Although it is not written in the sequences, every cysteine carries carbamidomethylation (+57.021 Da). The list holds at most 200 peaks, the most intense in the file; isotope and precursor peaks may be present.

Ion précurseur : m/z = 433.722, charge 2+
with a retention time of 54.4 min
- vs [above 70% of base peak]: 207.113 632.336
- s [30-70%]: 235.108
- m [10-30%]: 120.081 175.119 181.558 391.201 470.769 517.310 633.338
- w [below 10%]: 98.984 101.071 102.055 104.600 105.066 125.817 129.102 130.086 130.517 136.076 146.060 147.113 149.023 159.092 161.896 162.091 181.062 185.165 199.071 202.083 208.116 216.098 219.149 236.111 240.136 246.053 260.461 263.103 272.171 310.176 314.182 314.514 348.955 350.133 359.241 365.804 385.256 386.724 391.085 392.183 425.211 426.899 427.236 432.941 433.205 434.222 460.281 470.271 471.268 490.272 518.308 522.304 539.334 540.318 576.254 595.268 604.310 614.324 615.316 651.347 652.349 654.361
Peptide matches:
* SFDGTALR | good
Modified residues: none; Chemical formula: C37H59N11O13; Calculated monoisotopic mass: 865.4294 Da; Matched intensity: 57%; Bond coverage: 4 of 7; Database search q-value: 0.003; Protein match: HEAT repeat-containing protein 3 (Heatr3, Q8BQM4); Species: Mus musculus; Residues whose order the peaks leave open: S1-F2, G4-T5, A6-L7
Assigned peaks: 175.119 (y1+); 359.241 (y3+); 517.310 (y5+); 632.336 (y6+); 235.108 (b2+); 350.133 (b3+); 614.324 (y6-H2O+); 615.316 (y6-NH3+); 207.113 (a2+); 425.211 (prec-NH3++); 263.103 (int. FD); 120.081 (Imm-F); 208.116 (a2+ isotope); 236.111 (b2+ isotope); 633.338 (y6+ isotope)

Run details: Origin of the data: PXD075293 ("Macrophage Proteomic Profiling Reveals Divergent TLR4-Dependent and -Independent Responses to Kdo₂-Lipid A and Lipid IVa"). The specimen is from Mus musculus. Sample conditions: strain: immortalized bone-marrow-derived macrophages (iBMDM); material: cells; genotype: AOAH knockout; treatment: Pam3CSK4 priming then transfected Kdo2-lipid A (double stimulation); time: 6 h priming then 24 h transfection. The enzyme used for digestion was trypsin. Spectra were recorded on LTQ Orbitrap Elite using HCD fragmentation.